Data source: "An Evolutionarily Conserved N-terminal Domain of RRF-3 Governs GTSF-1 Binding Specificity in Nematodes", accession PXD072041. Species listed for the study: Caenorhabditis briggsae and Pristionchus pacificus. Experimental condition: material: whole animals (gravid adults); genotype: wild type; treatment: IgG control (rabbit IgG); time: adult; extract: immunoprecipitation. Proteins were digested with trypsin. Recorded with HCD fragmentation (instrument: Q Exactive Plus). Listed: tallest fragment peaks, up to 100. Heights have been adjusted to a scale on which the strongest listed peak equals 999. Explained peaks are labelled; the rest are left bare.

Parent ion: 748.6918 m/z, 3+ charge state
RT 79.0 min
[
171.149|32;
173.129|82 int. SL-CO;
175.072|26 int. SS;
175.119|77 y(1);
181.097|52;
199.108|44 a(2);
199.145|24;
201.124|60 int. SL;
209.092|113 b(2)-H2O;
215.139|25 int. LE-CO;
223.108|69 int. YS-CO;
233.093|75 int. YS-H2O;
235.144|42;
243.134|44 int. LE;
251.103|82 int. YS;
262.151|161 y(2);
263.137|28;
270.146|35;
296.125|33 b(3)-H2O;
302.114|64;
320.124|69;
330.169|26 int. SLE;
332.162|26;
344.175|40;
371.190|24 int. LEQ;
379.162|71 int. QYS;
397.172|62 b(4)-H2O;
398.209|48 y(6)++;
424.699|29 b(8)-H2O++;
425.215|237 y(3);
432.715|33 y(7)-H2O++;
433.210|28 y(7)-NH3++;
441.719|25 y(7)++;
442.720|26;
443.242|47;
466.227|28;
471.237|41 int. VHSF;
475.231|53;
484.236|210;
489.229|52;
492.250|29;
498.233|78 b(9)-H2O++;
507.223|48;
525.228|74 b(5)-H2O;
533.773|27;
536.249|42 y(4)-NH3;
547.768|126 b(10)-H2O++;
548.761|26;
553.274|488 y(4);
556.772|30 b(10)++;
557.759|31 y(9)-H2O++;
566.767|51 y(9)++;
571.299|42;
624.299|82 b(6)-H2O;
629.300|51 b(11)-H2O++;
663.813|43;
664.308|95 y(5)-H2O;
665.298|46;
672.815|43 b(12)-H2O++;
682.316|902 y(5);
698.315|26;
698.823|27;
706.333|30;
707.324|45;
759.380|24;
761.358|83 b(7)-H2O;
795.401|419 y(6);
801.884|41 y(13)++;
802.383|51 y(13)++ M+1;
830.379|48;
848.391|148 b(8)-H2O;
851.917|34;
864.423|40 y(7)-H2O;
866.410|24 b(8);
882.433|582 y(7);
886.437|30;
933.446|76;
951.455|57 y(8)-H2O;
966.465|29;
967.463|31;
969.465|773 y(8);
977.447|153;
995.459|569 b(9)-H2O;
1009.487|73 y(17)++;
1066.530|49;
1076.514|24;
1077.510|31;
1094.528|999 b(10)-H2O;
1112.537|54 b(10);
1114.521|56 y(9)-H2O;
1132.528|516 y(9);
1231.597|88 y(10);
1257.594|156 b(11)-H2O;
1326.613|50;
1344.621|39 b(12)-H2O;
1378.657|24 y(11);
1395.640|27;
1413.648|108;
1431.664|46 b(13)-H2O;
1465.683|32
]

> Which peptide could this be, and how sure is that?
EPSTQVHSFVYSSLEQYSR
Estimated confidence: 0.99